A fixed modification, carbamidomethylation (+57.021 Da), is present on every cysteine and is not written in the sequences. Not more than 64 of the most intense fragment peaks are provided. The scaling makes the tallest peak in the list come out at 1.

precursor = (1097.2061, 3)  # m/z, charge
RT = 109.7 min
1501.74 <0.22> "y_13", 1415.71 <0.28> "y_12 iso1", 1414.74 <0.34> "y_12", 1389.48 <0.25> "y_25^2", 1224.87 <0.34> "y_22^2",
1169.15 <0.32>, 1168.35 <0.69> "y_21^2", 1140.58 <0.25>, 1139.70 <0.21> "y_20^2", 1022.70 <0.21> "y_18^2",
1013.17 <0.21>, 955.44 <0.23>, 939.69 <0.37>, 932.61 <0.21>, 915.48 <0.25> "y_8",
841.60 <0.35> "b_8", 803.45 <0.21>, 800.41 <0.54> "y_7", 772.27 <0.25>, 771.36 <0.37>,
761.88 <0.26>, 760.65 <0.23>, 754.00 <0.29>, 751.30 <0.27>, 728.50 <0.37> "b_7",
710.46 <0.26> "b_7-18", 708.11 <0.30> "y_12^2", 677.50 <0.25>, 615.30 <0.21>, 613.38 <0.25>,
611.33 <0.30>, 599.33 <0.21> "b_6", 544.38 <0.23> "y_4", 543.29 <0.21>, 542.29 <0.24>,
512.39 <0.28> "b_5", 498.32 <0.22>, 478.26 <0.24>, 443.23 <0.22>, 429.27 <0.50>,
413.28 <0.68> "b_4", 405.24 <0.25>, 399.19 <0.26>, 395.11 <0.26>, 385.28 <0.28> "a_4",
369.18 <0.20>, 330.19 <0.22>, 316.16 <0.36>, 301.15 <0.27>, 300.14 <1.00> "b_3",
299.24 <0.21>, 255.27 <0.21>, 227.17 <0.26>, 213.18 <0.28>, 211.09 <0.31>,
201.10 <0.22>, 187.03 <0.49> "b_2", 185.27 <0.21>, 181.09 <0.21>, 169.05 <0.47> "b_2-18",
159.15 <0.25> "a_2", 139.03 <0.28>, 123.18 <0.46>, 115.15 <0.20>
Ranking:
1. ADIIVSELLGSFADNELSPECLDGAQHFLK isolated at M+1 (tentative)
2. ADIIVSELLGSFADN(+0.98)ELSPECLDGAQHFLK (doubtful)
Either deamidation, or the instrument picked a heavier isotope.

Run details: The sample was prepared from Homo sapiens. Sample conditions: strain: HEK293T; material: cells; extract: GFP-Trap immunoprecipitation. The peptides result from digestion with trypsin. The mass spectrometer used was Orbitrap Fusion, with HCD as the fragmentation method. Fragment masses are of low resolution, good to about 0.5 m/z.